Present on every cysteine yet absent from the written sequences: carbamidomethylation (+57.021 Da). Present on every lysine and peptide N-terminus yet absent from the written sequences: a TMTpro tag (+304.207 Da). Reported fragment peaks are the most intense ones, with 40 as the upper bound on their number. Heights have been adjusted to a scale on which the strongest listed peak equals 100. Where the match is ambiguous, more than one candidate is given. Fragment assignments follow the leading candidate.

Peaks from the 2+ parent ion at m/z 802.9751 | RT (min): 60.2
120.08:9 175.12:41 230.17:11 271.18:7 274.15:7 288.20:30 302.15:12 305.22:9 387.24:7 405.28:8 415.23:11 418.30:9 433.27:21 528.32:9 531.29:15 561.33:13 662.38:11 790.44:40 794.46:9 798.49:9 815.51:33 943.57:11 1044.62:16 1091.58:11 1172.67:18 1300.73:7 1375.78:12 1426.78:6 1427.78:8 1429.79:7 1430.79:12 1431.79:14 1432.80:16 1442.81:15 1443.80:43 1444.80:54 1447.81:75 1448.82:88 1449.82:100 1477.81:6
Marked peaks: y1 at 175.12 | y2 at 288.20 | y7 at 815.51 | y8 at 943.57 | y9 at 1044.62 | y10 at 1172.67 | b1 at 433.27 | b2 at 561.33 | b3 at 662.38 | b4 at 790.44 | b7 at 1091.58 | y2-NH3 at 271.18 | y7-NH3 at 798.49 | a1 at 405.28 | parent-NH3²⁺ at 794.46 | int PGF at 302.15 | int PGFI at 415.23 | int PGFIL at 528.32 | Imm-F at 120.08 | tag ion at 305.22
Peptide matches: {"QQTQPGFILLR": "99%"}
Mass error: -0.9 ppm
Bond coverage: 7 of 10
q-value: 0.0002
Precursor neutral mass: 1603.936 Da
Order not shown by the fragments: P5-F7

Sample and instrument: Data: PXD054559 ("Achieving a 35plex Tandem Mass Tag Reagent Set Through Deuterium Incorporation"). Source species: Homo sapiens. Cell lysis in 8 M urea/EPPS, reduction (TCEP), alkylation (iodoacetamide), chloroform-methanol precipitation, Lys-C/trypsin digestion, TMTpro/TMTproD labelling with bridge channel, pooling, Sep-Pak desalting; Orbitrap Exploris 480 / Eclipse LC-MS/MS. Sample conditions: material: cells. Protein cleavage by trypsin. Fragmentation was done with HCD.